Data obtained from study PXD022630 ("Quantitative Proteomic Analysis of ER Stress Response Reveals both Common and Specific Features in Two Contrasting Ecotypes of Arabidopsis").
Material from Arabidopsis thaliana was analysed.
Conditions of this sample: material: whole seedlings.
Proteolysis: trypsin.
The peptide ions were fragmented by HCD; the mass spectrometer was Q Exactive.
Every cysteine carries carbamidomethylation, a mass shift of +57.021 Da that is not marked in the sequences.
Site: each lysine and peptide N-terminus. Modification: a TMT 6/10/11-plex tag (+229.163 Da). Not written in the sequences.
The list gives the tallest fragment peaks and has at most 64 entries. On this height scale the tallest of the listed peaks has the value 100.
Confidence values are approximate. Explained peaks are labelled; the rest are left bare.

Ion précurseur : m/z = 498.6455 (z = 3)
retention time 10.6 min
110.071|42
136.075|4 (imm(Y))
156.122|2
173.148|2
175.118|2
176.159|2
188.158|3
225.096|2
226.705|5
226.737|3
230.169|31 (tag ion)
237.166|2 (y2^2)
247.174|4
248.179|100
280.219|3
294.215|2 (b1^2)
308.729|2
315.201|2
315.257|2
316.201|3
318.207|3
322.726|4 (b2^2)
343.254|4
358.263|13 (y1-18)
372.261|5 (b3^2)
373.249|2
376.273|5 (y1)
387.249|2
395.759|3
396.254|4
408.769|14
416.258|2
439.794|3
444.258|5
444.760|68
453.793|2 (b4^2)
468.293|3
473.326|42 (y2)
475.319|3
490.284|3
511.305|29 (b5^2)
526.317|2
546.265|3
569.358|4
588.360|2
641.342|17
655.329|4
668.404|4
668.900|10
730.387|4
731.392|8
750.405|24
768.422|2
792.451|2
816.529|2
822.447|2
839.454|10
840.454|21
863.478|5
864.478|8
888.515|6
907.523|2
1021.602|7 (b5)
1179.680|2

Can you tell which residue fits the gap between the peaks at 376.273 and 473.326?
Observed difference: 97.053. Matching residue: proline (P). Residue mass: 97.053.

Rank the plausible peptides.
1. KGVYDPK: 99%

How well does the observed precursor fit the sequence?
The calculated m/z comes out at 498.6480, for an error of -5.0 ppm.

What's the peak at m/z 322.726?
The identity of the m/z 322.726 peak is b2^2: the first 2 residues (KG), charge 2+.